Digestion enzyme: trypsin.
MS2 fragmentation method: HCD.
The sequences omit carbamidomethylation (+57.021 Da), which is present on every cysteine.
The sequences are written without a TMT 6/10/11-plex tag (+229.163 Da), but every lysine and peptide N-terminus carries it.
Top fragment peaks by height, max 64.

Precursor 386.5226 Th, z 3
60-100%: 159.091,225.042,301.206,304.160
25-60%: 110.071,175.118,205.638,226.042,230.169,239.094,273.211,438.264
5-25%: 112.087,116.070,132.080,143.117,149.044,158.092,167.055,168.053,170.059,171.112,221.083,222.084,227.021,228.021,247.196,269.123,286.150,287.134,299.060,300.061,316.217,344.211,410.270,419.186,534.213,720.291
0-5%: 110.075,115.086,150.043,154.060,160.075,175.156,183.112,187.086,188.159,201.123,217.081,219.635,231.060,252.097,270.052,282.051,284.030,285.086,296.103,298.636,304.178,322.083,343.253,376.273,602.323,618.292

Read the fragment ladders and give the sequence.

For the precursor at m/z 386.5226 in charge state 3+, the neutral mass is 1156.546 Da.

y series, read from the C-terminus, starting from water plus a proton (19.018):
y1 175.118: +156.100 = R
y2 304.160: +129.042 = E
y3 419.186: +115.026 = D
y4 534.213: +115.027 = D
y5 720.291: +186.078 = W
Subtract the last y ion from the whole peptide (MH+): 437.26 = a gap that could be A + H, after taking off the terminal +229.16

b ladder, starting at 1.007 for a proton, read from the N-terminus:
b1 301.206: +300.199 = A with the terminal +229.16
b2 438.264: +137.058 = H

The matched peptide is AHWDDER, calculated mass 1156.546 Da.

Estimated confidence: firm
Marked peaks: 159.09 [immonium W], 304.16 [y2], 301.21 [b1], 110.07 [immonium H], 230.17 [tag ion], 175.12 [y1], 273.21 [a1], 438.26 [b2], 410.27 [a2], 534.21 [y4], 419.19 [y3], 158.09 [y1-NH3], 112.09 [immonium R-NH3], 720.29 [y5], 286.15 [y2-H2O], 287.13 [y2-NH3], 219.64 [b2++], 231.06 [int DD]